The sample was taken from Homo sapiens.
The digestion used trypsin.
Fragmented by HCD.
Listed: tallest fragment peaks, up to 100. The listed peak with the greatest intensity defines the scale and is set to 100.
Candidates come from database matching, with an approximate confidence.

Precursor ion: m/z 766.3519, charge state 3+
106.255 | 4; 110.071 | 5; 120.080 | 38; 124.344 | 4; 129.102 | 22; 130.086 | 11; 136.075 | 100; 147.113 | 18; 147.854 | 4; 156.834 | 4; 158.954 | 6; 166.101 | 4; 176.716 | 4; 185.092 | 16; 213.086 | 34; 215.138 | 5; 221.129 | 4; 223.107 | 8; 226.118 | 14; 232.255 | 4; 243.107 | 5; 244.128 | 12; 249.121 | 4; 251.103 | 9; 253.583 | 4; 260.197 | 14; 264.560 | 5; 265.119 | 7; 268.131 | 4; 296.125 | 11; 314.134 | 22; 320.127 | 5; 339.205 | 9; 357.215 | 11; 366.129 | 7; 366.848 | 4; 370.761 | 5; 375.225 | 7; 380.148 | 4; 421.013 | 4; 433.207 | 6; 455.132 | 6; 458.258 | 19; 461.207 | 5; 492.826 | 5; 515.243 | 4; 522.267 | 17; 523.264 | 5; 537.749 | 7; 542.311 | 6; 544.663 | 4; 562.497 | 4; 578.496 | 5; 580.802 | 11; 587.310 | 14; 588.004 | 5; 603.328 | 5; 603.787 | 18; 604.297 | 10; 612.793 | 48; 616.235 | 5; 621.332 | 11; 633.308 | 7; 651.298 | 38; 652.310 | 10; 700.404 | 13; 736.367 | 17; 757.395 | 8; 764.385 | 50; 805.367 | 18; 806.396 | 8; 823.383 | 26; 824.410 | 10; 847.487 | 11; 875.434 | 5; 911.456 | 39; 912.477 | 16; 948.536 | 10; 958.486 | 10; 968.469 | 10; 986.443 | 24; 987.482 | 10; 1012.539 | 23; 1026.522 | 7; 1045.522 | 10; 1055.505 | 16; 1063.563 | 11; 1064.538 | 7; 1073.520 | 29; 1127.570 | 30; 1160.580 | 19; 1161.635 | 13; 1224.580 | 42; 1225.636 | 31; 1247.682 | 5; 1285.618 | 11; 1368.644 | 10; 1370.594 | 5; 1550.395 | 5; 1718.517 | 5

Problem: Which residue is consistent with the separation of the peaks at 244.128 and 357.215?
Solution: That is a gap of 113.087, so it matches leucine or isoleucine (L/I) (residue mass 113.084).

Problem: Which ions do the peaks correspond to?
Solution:
  147.113 y1 +K
  260.197 y2 +L
  375.225 y3 +D
  522.267 y4 +M[+15.9949]
  651.298 y5 +E
  764.385 y6 +L
  911.456 y7 +F
  1224.580 y10 +PDT
  612.793 y10++
  244.128 b2 +DK
  357.215 b3 +L
  458.258 b4 +T
  621.332 b5 +Y
  823.383 b7 +DS
  986.443 b8 +Y
  129.102 y1-H2O
  130.086 y1-NH3
  1160.580 y10-CH4SO
  603.787 y10-H2O++
  226.118 b2-H2O
  339.205 b3-H2O
  604.297 b5-NH3
  805.367 b7-H2O
  185.092 internal SP
  213.086 internal PD
  215.138 internal LT
  221.129 internal TF-CO
  223.107 internal SY-CO
  249.121 internal TF
  251.103 internal SY
  265.119 internal TY
  296.125 internal PDT-H2O
  314.134 internal PDT
  366.129 internal YDS
  380.148 internal TYD
  120.080 Imm-F
  136.075 Imm-Y

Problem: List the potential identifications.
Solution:
1. DKLTYDSYSPDTFLEM[+15.9949]DLK (0.99)